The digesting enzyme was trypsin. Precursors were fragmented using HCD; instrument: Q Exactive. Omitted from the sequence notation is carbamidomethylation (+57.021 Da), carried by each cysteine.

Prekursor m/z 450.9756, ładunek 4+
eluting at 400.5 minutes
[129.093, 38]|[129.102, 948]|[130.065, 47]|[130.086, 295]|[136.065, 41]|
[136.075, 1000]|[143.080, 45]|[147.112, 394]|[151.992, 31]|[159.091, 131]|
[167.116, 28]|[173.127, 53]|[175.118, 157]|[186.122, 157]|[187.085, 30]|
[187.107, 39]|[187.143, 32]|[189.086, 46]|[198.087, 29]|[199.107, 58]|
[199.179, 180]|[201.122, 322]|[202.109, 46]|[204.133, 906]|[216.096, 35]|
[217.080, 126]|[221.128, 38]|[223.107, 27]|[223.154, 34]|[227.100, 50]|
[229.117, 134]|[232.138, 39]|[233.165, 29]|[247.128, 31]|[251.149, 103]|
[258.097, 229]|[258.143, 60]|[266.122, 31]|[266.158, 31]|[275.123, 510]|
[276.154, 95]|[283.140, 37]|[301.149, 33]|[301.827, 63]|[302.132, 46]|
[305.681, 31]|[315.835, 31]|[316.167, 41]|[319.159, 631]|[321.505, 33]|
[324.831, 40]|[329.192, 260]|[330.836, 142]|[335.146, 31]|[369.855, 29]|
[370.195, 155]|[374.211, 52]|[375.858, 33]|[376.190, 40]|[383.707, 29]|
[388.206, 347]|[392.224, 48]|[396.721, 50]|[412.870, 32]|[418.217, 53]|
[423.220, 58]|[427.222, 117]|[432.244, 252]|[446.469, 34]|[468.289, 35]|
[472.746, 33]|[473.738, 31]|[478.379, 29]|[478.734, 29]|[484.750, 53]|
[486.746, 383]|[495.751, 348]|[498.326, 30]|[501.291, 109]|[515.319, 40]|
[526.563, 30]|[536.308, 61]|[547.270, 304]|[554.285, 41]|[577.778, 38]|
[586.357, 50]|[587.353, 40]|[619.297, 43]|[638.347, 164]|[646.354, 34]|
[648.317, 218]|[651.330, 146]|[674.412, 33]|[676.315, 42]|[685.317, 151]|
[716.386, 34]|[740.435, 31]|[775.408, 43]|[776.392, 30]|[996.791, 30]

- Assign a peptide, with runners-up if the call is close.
  HHILHHQSYTDIDGK [99%]

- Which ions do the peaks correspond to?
  147.112 y1; 204.133 y2; 319.159 y3; 432.244 y4; 547.270 y5; 648.317 y6; 275.123 b2; 388.206 b3; 501.291 b4; 251.149 b4++; 638.347 b5; 775.408 b6; 301.827 b7+++; 495.751 b8++; 330.836 b8+++; 685.317 b11++; 129.102 y1-H2O; 130.086 y1-NH3; 186.122 y2-H2O; 187.107 y2-NH3; 301.149 y3-H2O; 302.132 y3-NH3; 370.195 b3-H2O; 486.746 b8-H2O++; 619.297 b10-NH3++; 676.315 b11-H2O++; 247.128 a2; 446.469 precursor-H2O++++; 189.086 int TD-CO; 198.087 int QS-H2O; 201.122 int DI-CO; 216.096 int QS; 217.080 int TD; 229.117 int DI; 266.122 int HQ; 136.075 Y immonium